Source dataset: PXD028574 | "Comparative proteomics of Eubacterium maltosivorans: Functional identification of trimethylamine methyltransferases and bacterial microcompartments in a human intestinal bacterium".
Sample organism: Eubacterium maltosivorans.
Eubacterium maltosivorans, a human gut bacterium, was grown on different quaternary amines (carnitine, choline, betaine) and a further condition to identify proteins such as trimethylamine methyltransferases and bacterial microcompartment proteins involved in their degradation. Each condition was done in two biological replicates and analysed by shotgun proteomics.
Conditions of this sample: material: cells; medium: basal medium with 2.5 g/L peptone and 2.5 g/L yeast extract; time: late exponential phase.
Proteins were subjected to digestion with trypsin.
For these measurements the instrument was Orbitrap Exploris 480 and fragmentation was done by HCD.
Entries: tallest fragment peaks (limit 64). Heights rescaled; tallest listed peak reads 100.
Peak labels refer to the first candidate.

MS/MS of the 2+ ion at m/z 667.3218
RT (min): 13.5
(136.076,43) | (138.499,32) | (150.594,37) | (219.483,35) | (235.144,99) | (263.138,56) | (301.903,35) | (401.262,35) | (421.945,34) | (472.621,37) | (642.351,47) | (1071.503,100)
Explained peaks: 642.351 [y6]; 1071.503 [y10]; 263.138 [b2 +YV]; 235.144 [a2]; 136.076 [Y immonium]
Proposed sequence: YVADENPDAAIR (60%); or another sequence or form (40%)
Measured neutral mass: 1332.629 Da